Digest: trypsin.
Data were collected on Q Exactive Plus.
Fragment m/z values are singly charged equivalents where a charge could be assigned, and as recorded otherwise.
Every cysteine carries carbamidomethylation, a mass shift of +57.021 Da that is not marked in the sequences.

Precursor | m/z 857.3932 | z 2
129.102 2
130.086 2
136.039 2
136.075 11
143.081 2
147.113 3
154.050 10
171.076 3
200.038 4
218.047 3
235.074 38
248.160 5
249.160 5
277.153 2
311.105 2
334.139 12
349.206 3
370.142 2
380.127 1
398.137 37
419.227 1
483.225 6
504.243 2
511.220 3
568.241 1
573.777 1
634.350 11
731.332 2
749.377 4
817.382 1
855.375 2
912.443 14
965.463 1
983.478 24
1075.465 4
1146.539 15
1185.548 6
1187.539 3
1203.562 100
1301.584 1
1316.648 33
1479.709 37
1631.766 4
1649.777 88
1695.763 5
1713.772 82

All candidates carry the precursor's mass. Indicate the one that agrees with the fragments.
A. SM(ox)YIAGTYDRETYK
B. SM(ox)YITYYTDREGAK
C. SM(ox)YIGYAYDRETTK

Answer: C

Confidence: firm
Peak assignments: y10 = 1203.562 | p = 1713.772 | b2 = 235.074 | b3 = 398.137 | y12 = 1479.709 | y11 = 1316.648 | y8 = 983.478 | y9 = 1146.539 | y7 = 912.443 | b3-CH4SO = 334.139 | y5 = 634.350 | Y immonium = 136.075 | a4 = 483.225 | y10-H2O = 1185.548 | int(YI-CO) = 249.160 | y2 = 248.160 | y6 = 749.377 | y1 = 147.113 | b2-CH4SO = 171.076 | y3 = 349.206 | b4 = 511.220 | y1-H2O = 129.102 | y1-NH3 = 130.086 | int(M(ox)Y) = 311.105 | a3 = 370.142 | int(YI) = 277.153 | b5-CH4SO = 504.243 | b11-CH4SO = 1301.584 | y9 2+ = 573.777 | b3-H2O = 380.127 | b5 = 568.241 | y8-H2O = 965.463